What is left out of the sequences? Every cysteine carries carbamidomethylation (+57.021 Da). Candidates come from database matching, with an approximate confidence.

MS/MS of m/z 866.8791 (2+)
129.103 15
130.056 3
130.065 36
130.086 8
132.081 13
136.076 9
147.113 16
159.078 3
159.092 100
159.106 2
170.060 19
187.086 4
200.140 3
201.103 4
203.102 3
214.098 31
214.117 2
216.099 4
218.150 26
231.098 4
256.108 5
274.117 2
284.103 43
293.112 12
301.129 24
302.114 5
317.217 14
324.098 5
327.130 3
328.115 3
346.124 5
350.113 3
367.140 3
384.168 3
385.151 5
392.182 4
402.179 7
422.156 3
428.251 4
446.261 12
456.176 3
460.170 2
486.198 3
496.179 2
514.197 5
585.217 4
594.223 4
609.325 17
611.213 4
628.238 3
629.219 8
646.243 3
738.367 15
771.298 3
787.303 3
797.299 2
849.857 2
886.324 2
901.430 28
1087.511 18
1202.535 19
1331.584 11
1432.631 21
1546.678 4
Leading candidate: WNTEDWYEYEVAK, 99%
PTMs: none
Molecular formula: C81H105N17O26
Precursor mass error: +1.1 ppm
Backbone bonds with an ion: 12 of 12
Protein: Uncharacterized protein (LtaPh_3300100, A0A640KW45)
Location: 209-221
Order not fixed by the main ion series: none
Matched peaks:
m/z 129.10: y1-H2O
m/z 130.09: y1-NH3
m/z 136.08: imm(Y)
m/z 147.11: y1
m/z 159.09: imm(W)
m/z 200.14: y2-H2O
m/z 203.10: int TE-CO
m/z 216.10: int NT
m/z 218.15: y2
m/z 231.10: int TE
m/z 274.12: int DW-CO
m/z 284.10: b2-NH3
m/z 293.11: int YE
m/z 301.13: b2
m/z 302.11: int DW
m/z 317.22: y3
m/z 328.12: int TED-H2O
m/z 346.12: int TED
m/z 384.17: b3-H2O
m/z 385.15: b3-NH3
m/z 392.18: int YEV
m/z 402.18: b3
m/z 422.16: int EYE
m/z 428.25: y4-H2O
m/z 446.26: y4
m/z 456.18: int YEY
m/z 460.17: int NTED
m/z 514.20: b4-NH3
m/z 585.22: int YEYE
m/z 594.22: int EDWY
m/z 609.33: y5
m/z 628.24: b5-H2O
m/z 629.22: b5-NH3
m/z 646.24: b5
m/z 738.37: y6
m/z 901.43: y7
m/z 1087.51: y8
m/z 1202.54: y9
m/z 1331.58: y10
m/z 1432.63: y11
m/z 1546.68: y12

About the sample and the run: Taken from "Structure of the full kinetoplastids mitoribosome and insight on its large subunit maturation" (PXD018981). The study's record names Leishmania tarentolae and Trypanosoma cruzi cruzi. Protease for the digest: trypsin. Acquired on Q Exactive with HCD.